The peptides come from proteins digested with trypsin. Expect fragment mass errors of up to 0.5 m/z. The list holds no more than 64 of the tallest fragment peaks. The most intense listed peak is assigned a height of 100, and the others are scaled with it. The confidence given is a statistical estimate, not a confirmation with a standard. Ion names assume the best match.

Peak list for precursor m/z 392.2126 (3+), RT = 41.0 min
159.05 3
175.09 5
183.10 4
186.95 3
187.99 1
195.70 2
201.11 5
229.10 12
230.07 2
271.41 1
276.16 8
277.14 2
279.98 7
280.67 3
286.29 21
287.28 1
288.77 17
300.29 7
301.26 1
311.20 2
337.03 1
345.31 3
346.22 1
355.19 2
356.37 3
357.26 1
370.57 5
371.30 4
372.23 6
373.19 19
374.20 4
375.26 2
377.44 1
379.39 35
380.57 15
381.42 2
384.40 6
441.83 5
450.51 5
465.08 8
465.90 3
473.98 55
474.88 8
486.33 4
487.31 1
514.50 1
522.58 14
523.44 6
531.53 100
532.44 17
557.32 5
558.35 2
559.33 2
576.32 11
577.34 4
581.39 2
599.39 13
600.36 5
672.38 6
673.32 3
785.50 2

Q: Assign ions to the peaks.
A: y1 +R 175.09, y2 +T 276.16, y4 +WN 576.32, y4^2 288.77, y5^2 +I 345.31, y7^2 +KE 473.98, y8^2 +D 531.53, b2 +LD 229.10, b4 +KE 486.33, b5 +I 599.39, b5^2 300.29, y3-H2O 372.23, y3-NH3 373.19, y5-NH3 672.38, a2 201.11, immonium W 159.05, y3-NH3 isotope 374.20, b4 isotope 487.31, y4 isotope 577.34, b5 isotope 600.36, y5-NH3 isotope 673.32

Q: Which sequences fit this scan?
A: LDKEIWNTR
ID confidence: 0.99

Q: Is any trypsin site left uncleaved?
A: 1 missed, following K3.

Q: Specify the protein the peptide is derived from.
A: Protein B (P09879, Streptococcus agalactiae), residues 162 to 170 (other genes whose proteins hold it: 4).

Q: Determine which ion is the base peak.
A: The ion y8^2 gives the peak at m/z 531.53; it corresponds to the last 8 residues (DKEIWNTR), charge 2+.

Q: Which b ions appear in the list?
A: b2, b4 and b5.